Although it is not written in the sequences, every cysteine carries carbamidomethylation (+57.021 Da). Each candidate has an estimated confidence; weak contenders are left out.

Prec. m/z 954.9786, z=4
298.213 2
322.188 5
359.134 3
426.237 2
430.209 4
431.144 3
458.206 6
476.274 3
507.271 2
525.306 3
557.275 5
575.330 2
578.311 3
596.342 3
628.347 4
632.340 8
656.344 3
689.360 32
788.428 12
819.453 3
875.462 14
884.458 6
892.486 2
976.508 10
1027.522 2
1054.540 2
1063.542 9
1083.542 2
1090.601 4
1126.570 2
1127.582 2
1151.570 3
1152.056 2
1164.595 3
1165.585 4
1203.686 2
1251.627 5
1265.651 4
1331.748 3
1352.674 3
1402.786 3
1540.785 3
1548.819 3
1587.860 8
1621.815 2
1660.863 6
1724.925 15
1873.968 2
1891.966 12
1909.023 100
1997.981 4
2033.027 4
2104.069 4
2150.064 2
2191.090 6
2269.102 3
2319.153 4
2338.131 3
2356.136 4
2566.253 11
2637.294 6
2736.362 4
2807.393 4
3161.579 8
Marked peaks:
298.213 b3
359.134 int(N[+0.9840]GW)
426.237 int(PTGVA)
458.206 int(VN[+0.9840]GW)
525.306 int(PTGVAV)
628.347 a6
632.340 y6
656.344 b6
689.360 y7
788.428 y8
875.462 y9
976.508 y10
1054.540 y33^3+
1063.542 y11
1164.595 y12
1165.585 y12 M+1
1251.627 y13
1352.674 y14
1621.815 y17
2033.027 b21
2637.294 y27
2736.362 y28
2807.393 y29
3161.579 y33
Best candidate: VVVN[+0.9840]GWPTGVAVAPAQHHGGPYPATTSTSTSVGGTAVER (prob. 85%)
Formula: C167H258N48O55
Mass error: -0.4 ppm
Matched intensity: 37%
Bonds covered: 16 of 38
Protein: NADP-dependent fatty aldehyde dehydrogenase (aldH, A0ABY3Z9A9)
Organism: Streptomyces rimosus
Precursor neutral mass: 3815.885 Da

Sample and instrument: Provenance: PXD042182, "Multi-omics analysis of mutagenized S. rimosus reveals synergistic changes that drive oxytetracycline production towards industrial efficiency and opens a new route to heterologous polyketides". Sample organism: Streptomyces rimosus subsp. rimosus. Conditions of this sample: material: cells. Digestion: trypsin. The instrument in this experiment was Q Exactive HF. Fragments with a clear isotope pattern were recalculated as singly charged ions.